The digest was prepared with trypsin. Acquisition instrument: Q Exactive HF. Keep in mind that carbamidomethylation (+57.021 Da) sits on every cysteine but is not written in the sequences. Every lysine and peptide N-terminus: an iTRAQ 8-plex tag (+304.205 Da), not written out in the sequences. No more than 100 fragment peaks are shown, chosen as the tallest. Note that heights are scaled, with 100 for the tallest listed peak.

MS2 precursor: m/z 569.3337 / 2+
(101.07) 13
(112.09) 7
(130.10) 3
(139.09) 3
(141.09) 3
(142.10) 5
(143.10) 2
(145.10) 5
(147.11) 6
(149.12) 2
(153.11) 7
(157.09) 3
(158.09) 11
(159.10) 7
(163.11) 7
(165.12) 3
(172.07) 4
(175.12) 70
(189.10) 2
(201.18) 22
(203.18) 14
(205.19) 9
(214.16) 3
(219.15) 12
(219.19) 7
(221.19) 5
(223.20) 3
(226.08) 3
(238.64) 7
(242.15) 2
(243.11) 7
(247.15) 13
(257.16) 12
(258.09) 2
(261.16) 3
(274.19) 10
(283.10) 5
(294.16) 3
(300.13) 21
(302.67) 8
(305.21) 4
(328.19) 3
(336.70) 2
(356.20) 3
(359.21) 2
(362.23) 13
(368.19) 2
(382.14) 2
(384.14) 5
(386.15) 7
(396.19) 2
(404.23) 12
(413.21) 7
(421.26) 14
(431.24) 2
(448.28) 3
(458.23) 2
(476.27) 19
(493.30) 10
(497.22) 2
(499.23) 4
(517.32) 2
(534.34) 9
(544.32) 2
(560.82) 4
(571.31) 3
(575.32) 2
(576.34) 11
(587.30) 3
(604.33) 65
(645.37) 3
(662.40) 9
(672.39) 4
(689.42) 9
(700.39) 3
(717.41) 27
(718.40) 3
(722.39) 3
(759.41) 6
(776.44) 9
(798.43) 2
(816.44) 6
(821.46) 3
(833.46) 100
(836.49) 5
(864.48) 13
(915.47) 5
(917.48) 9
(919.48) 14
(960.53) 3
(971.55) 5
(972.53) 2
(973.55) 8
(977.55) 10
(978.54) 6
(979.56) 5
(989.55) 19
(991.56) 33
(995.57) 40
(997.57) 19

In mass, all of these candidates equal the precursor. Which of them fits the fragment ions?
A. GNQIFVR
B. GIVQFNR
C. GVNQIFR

The peptide is GNQIFVR (A).

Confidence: 99%
What each peak is: {"imm Q": 101.07, "imm R-NH3": 112.09, "y1-NH3+": 158.09, "y1+": 175.12, "y2-NH3+": 257.16, "y2+": 274.19, "b1+": 362.23, "y3-NH3+": 404.23, "y3+": 421.26, "a2+": 448.28, "b2+": 476.27, "y4-NH3+": 517.32, "y4+": 534.34, "parent-NH3++": 560.82, "a3+": 576.34, "b3-NH3+": 587.30, "b3+": 604.33, "y5-NH3+": 645.37, "y5+": 662.40, "a4+": 689.42, "b4-NH3+": 700.39, "b4+": 717.41, "y6-NH3+": 759.41, "y6+": 776.44, "a5+": 836.49, "b5+": 864.48}